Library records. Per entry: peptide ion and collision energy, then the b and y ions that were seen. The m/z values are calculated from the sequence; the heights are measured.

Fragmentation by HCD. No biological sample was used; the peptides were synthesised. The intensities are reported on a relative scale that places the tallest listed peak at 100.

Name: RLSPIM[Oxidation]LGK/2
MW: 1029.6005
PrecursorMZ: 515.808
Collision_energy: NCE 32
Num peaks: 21
147.113 55 y1
204.134 100 y2
227.642 3 b4++
270.192 11 b2
284.184 5 b5++
317.218 52 y3
357.224 20 b3
357.702 62 b6++
381.215 3 y7++
414.244 4 b7++
442.755 5 b8++
454.277 10 b4
464.254 13 y4
567.361 91 b5
577.338 2 y5
674.391 8 y6
714.397 74 b6
761.423 6 y7
827.481 28 b7
874.507 3 y8
884.502 37 b8

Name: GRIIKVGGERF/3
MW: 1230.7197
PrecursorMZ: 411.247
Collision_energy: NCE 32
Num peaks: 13
166.086 5 y1
214.130 14 b2
322.187 4 y2
327.214 15 b3
334.234 15 b6++
396.722 2 y7++
440.298 28 b4
451.230 2 y3
508.251 10 y4
565.273 100 y5
568.393 50 b5
664.341 27 y6
792.436 3 y7

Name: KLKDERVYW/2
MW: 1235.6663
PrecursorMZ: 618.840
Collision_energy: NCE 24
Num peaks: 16
205.097 27 y1
242.186 27 b2
368.160 16 y2
370.281 18 b3
435.264 4 b7++
485.308 37 b4
498.251 53 y7++
516.795 98 b8++
554.793 56 y8++
623.330 5 y4
752.373 61 y5
867.400 56 y6
869.520 7 b7
995.495 100 y7
1032.584 11 b8
1108.579 57 y8